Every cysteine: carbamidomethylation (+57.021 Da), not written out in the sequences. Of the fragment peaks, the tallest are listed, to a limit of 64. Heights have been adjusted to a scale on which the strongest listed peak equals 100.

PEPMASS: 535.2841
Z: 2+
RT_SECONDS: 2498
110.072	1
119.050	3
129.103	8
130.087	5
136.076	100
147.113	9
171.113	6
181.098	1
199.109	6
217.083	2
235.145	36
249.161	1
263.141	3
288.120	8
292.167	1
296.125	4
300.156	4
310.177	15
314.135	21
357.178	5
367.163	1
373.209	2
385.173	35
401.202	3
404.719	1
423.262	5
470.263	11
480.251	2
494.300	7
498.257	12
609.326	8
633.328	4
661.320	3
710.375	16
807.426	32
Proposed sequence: VYPTDALYK
Match probability: 99%
Modified residues: none
Monoisotopic mass: 1068.5492 Da
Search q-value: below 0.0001
Neutral mass: 1068.554 Da
Stretches of unproven order: V1-Y2
Annotation: 136.076 [imm(Y)] | 235.145 [a2] | 385.173 [internal-PTDA] | 807.426 [y7] | 314.135 [internal-PTD] | 710.375 [y6] | 310.177 [y2] | 498.257 [internal-PTDAL] | 147.113 [y1] | 129.103 [y1-H2O] | 609.326 [y5] | 288.120 [internal-TDA] | 494.300 [y4] | 199.109 [internal-PT] | 171.113 [internal-PT-CO] | 130.087 [y1-NH3] | 423.262 [y3] | 296.125 [internal-PTD-H2O] | 300.156 [internal-DAL] | 263.141 [b2] | 401.202 [internal-TDAL] | 661.320 [internal-PTDALY] | 217.083 [internal-TD] | 292.167 [y2-H2O] | 181.098 [internal-PT-H2O]

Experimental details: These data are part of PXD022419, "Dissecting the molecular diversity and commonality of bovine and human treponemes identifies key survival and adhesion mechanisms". The proteins had been digested by trypsin. Acquisition instrument: Q Exactive.